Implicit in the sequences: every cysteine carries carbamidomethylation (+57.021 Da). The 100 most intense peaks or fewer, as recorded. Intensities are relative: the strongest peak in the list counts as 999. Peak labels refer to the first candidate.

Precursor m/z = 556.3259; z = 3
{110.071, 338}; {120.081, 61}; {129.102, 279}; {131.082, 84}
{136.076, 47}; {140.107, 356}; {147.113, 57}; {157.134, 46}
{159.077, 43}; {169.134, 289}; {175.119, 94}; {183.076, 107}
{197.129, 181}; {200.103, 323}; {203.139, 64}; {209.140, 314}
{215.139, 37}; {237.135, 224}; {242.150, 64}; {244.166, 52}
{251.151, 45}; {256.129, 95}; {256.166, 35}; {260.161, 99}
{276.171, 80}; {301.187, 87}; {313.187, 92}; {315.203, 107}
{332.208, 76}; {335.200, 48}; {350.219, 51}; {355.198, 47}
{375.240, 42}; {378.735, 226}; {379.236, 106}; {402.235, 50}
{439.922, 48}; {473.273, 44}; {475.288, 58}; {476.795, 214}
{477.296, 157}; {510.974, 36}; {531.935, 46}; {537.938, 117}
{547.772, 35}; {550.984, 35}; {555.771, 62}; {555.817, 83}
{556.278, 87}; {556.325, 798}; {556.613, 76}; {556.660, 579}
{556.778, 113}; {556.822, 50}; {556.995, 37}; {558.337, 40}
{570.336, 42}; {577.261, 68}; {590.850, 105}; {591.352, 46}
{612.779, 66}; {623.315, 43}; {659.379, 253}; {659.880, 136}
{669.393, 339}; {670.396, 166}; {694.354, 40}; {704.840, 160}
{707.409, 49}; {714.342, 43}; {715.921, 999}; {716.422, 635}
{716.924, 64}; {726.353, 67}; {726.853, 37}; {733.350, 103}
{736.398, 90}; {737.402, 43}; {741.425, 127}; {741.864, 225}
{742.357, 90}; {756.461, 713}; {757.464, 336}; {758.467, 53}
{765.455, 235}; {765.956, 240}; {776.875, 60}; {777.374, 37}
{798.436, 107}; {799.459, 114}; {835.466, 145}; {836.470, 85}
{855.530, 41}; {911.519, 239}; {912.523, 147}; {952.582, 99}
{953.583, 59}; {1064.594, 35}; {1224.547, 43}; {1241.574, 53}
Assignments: 175.119 [y1], 570.336 [y4], 590.850 [y9^2], 659.379 [y10^2], 439.922 [y10^3], 715.921 [y11^2], 765.455 [y12^2], 237.135 [b2], 350.219 [b3], 1064.594 [y8-NH3], 707.409 [y11-NH3^2], 332.208 [b3-H2O], 209.140 [a2], 556.325 [precursor^3], 110.071 [imm(H)], 556.660 [precursor^3 M+1], 556.995 [precursor^3 M+2], 591.352 [y9^2 M+1], 659.880 [y10^2 M+1], 716.422 [y11^2 M+1], 716.924 [y11^2 M+2], 765.956 [y12^2 M+1]
Candidates, best first:
- HVLHVQLNRPNK(prop)R - 85%
Formula: C73H123N27O18 | Matched intensity: 39% | Cleavages seen: 6 of 12 | Source protein: Delta(3,5)-Delta(2,4)-dienoyl-CoA isomerase, mitochondrial (ECH1, Q13011) | Position in protein: 66-78 | Species: Homo sapiens | Precursor neutral mass: 1665.956 Da | Order taken from the database: V5-R9, P10-K12

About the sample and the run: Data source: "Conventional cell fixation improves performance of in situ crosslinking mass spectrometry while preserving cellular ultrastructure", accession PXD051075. The study covers Escherichia coli and Homo sapiens. Proteins were digested with trypsin. The peptide ions were fragmented by HCD; the mass spectrometer was Orbitrap Eclipse.